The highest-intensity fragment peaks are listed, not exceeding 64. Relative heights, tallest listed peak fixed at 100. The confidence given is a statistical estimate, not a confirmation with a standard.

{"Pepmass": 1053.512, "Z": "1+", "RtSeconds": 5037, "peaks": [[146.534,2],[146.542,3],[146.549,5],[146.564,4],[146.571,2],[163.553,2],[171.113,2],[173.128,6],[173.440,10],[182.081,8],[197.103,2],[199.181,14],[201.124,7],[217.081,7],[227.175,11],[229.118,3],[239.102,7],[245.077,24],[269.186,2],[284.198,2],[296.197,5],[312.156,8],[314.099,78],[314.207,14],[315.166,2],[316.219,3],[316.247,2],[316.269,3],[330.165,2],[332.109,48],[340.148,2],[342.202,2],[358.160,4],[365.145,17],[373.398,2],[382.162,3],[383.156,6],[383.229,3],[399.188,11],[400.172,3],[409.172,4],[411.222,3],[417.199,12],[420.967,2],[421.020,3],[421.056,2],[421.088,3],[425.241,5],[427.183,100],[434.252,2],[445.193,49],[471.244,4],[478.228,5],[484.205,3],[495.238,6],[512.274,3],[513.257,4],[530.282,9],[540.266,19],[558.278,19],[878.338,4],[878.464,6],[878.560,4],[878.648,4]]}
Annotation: 445.193: b4; 332.109: b3; 245.077: b2; 540.266: b5-H2O; 558.278: b5; 365.145: y4-H2O; 314.207: internal SIL; 417.199: a4; 530.282: a5; 182.081: y1; 312.156: internal ESI-H2O; 239.102: y2; 217.081: a2; 383.156: y4; 478.228: y5-H2O; 296.197: internal SIL-H2O; 315.166: internal IGSG; 284.198: internal LIG; 330.165: internal ESI
Candidate peptides:
1) DESILIGSGY (firm)
Molecular formula: C46H72N10O18 | Calculated monoisotopic mass: 1052.5026 Da | Backbone bonds with an ion: 7 of 9 | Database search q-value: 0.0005 | Neutral mass: 1052.505 Da

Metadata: Sample: Homo sapiens. Digestion protocol: none (no protease). The spectra were recorded on Orbitrap Fusion.